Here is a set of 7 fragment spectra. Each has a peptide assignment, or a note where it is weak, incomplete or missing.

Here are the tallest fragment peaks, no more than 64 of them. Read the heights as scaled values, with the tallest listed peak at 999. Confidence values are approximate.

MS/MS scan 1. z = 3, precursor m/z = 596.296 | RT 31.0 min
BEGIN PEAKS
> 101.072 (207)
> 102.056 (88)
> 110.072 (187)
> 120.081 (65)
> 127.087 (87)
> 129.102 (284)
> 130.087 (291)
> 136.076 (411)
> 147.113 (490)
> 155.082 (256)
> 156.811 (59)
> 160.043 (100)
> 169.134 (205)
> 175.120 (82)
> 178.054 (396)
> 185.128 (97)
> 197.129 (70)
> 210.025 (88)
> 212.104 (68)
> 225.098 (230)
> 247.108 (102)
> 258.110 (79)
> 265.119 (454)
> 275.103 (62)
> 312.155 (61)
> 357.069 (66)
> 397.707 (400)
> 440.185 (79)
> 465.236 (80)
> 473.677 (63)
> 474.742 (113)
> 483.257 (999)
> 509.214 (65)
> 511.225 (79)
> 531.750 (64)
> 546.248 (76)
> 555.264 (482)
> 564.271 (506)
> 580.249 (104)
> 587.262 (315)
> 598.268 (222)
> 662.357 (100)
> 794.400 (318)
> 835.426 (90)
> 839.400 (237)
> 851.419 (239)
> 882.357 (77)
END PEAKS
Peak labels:
* 185.13 = y1
* 483.26 = y4
* 794.40 = y7
* 397.71 = y7²⁺
* 851.42 = y8
* 474.74 = y9²⁺
* 225.10 = b2
* 440.19 = b4
* 511.23 = b5
* 598.27 = b6
* 839.40 = b9
* 465.24 = y4-H2O
* 247.11 = b5-H2O²⁺
* 580.25 = b6-H2O
* 212.10 = internal GPG
* 312.16 = internal PVD
* 101.07 = Imm-Q
* 110.07 = Imm-H
Putative peptide: SHSQASLAGPGPVDPSNR[Label:13C(6)15N(4)], probability 99%
Explained intensity: 41%
Bond coverage: 9 of 17
Precursor neutral mass: 1785.866 Da

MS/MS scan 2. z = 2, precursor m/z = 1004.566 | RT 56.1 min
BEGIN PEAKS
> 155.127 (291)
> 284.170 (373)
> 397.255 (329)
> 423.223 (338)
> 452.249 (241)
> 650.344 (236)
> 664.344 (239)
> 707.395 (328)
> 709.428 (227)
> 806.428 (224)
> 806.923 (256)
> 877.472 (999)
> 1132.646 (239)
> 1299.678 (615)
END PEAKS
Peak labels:
* 155.13 = y1
* 284.17 = y2
* 397.26 = y3
* 709.43 = y6
* 452.25 = b4
* 877.47 = b9
* 1299.68 = b13
* 650.34 = b13²⁺
* 806.43 = b16²⁺
* 423.22 = internal PPLD
* 806.92 = b16²⁺ M+1
Putative peptide: VEGR[Label:13C(6)15N(4)]PGASLPPLDLQALEK[Label:13C(6)15N(2)], probability 90%
Explained intensity: 84%
Bond coverage: 6 of 18
Precursor neutral mass: 2007.117 Da

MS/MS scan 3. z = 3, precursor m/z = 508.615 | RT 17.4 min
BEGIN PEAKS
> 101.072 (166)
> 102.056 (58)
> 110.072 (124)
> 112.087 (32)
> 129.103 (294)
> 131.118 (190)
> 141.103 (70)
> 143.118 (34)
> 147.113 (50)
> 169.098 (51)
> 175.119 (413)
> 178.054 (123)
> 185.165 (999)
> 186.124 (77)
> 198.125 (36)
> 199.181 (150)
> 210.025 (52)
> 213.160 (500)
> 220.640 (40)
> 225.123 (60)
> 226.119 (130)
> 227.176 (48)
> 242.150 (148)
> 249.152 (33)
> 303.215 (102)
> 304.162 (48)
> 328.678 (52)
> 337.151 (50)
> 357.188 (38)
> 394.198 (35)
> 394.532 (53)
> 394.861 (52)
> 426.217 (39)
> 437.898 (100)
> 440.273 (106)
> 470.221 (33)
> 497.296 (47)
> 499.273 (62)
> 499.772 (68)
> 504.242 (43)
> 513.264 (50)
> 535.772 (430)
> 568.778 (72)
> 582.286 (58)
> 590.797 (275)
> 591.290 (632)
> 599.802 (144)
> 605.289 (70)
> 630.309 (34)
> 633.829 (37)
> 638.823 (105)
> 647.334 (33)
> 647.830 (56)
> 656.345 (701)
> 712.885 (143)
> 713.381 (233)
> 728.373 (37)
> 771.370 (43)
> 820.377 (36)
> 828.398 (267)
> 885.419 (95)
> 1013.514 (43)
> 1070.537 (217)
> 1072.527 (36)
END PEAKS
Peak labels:
* 175.12 = y1
* 303.22 = y2
* 497.30 = y3
* 249.15 = y3²⁺
* 357.19 = y5²⁺
* 828.40 = y6
* 885.42 = y7
* 1013.51 = y8
* 1070.54 = y9
* 535.77 = y9²⁺
* 599.80 = y10²⁺
* 656.35 = y11²⁺
* 437.90 = y11³⁺
* 712.89 = y12²⁺
* 213.16 = b2
* 590.80 = y10-H2O²⁺
* 591.29 = y10-NH3²⁺
* 647.33 = y11-H2O²⁺
* 647.83 = y11-NH3²⁺
* 185.17 = a2
* 186.12 = internal GK
* 199.18 = internal LL-CO
* 227.18 = internal LL
* 242.15 = internal LQ
* 101.07 = Imm-Q
* 102.06 = Imm-E
* 110.07 = Imm-H
* 112.09 = Imm-R-NH3
* 713.38 = y12²⁺ M+1
Putative peptide: VLLQGKGDSEH[Carbamidomethyl]KR, probability 40%; alternatively VLLQGKGDSE[Carbamidomethyl]HKR, probability 25%
The peaks do not settle the modification site.
Precursor neutral mass: 1522.823 Da

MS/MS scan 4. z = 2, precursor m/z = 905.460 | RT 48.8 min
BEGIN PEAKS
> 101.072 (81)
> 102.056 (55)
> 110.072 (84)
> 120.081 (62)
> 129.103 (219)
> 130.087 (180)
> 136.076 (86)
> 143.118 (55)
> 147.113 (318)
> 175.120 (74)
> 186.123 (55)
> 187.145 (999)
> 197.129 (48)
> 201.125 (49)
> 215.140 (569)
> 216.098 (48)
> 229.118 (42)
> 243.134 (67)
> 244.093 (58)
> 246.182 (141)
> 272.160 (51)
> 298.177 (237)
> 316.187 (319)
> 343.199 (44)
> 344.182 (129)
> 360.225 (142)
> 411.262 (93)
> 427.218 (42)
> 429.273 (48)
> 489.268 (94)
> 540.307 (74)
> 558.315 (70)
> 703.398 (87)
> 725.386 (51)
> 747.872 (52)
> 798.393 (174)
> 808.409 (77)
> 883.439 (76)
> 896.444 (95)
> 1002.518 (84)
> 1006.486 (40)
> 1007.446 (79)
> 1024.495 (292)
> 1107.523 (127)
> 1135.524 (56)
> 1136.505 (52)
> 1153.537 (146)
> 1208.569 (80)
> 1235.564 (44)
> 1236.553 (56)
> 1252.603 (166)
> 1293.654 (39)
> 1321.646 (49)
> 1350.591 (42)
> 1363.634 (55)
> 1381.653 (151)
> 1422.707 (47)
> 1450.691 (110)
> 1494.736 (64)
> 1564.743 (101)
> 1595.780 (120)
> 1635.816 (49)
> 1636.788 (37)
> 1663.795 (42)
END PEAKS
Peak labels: nothing assigned
Putative peptide: unidentified
Precursor neutral mass: 1808.905 Da

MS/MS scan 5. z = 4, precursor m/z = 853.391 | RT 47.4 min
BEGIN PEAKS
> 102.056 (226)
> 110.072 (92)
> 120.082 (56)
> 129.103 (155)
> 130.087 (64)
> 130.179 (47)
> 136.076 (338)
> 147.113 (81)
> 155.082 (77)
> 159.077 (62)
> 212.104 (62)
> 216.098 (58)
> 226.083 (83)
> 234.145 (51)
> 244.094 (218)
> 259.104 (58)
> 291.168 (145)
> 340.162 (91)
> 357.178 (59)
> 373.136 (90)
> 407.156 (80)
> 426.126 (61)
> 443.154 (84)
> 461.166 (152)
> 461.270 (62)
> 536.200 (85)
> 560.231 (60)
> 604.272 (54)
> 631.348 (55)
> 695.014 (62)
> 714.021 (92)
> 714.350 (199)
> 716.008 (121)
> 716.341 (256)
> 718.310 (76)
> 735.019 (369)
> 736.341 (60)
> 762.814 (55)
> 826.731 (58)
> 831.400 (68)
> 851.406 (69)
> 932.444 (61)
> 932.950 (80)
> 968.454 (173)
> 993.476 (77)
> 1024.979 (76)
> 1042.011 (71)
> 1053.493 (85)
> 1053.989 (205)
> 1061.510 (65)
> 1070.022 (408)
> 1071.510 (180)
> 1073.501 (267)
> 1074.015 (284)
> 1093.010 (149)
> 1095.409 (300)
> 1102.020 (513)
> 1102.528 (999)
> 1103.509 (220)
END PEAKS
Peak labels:
* 147.11 = y1
* 234.15 = y2
* 291.17 = y3
* 461.27 = y5
* 932.44 = y16²⁺
* 1024.98 = y18²⁺
* 1053.49 = y19²⁺
* 1102.02 = y20²⁺
* 735.02 = y20³⁺
* 259.10 = b3
* 461.17 = b5
* 560.23 = b6
* 1095.41 = b10
* 129.10 = y1-H2O
* 130.09 = y1-NH3
* 1070.02 = y20-CH4SO²⁺
* 1093.01 = y20-H2O²⁺
* 443.15 = b5-H2O
* 212.10 = internal PGG
* 340.16 = internal PGGQ
* 357.18 = internal NEI
* 373.14 = internal ENE
* 407.16 = internal YEN
* 536.20 = internal YENE
* 604.27 = internal PGGQYT
* 102.06 = Imm-E
* 110.07 = Imm-H
* 120.08 = Imm-F
* 136.08 = Imm-Y
* 932.95 = y16²⁺ M+1
* 1053.99 = y19²⁺ M+1
* 1102.53 = y20²⁺ M+1
Putative peptide: SGNSDVYENEIPGGQYTNLHFQAH[Carbamidomethyl]SM[Oxidation]GLGSK, probability 20%; alternatively SGNSDVYENEIPGGQYTNLH[Carbamidomethyl]FQAHSM[Oxidation]GLGSK, probability 15%
The peaks do not settle the modification site.
Precursor neutral mass: 3409.535 Da

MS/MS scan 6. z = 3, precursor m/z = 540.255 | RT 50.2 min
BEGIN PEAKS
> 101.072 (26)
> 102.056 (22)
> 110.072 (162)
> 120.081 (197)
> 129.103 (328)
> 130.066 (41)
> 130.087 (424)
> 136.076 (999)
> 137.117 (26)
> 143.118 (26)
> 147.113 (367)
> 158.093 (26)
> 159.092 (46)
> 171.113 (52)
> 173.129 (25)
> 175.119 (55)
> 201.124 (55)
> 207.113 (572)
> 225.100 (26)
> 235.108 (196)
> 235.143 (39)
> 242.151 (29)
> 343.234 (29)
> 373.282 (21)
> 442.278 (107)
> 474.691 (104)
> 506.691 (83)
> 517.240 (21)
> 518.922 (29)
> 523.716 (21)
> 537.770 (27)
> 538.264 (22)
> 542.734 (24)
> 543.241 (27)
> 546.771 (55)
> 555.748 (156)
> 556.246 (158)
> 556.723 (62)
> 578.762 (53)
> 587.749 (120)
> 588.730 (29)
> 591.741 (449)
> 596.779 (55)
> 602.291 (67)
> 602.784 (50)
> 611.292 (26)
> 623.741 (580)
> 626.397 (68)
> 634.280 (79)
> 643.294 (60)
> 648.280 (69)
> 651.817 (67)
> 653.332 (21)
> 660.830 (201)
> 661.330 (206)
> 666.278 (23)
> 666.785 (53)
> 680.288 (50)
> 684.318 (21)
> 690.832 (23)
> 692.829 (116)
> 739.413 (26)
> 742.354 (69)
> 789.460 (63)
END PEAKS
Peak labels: nothing assigned
Putative peptide: no confident match
Precursor neutral mass: 1617.743 Da

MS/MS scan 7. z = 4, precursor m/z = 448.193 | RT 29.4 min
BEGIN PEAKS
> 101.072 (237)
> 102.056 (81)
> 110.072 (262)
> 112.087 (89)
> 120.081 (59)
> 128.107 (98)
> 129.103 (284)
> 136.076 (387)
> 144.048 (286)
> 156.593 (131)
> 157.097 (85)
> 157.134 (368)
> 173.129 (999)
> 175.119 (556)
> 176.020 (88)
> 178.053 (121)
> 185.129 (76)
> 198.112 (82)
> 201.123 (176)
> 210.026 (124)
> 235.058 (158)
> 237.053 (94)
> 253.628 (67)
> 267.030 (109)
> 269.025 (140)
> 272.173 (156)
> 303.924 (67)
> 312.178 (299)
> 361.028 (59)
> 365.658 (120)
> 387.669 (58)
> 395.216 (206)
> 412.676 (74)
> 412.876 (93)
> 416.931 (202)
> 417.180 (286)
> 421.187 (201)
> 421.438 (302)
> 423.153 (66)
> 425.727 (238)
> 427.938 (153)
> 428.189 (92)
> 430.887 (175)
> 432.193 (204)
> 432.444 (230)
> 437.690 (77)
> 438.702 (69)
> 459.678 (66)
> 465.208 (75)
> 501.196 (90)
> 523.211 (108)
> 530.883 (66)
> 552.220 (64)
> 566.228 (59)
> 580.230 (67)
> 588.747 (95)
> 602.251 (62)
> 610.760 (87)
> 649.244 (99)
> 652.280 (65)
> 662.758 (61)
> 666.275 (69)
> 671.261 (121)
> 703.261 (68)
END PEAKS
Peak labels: nothing assigned
Putative peptide: no confident match
Precursor neutral mass: 1788.743 Da

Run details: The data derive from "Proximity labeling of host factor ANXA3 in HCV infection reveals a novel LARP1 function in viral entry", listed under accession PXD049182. The study looks for host proteins near annexin A3 (ANXA3) in hepatitis C virus-infected hepatoma cells, using BioID2 proximity labeling with SILAC quantification. ANXA3-BioID2 or BioID2-only cells, HCV-infected or uninfected, were biotin-labeled. Experimental condition: organism: Homo sapiens; hepatitis C virus; strain: Huh7.5; material: cell lysate streptavidin pull-down; extract: biotinylated proteins, streptavidin enrichment, in-gel trypsin digest. Cleavage enzyme: trypsin. Instrument: Q Exactive (fragmentation by HCD).